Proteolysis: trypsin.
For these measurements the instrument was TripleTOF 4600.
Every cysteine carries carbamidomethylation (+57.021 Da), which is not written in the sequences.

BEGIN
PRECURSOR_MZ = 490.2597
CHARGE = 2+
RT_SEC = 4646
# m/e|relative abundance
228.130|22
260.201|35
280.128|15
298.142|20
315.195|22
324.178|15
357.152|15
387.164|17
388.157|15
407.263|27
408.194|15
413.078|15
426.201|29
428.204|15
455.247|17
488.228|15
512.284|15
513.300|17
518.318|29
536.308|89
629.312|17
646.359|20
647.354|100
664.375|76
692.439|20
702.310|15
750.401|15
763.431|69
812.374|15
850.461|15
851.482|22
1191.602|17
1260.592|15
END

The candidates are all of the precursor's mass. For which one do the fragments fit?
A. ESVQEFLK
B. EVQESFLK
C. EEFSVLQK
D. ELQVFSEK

A, ESVQEFLK.

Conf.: 0.99
Matched peaks:
mz,ion
260.201,y2
298.142,b3-H2O
324.178,y5-NH3^2
407.263,y3
426.201,b4-H2O
536.308,y4
646.359,y5-H2O
664.375,y5
702.310,b6-H2O
763.431,y6
850.461,y7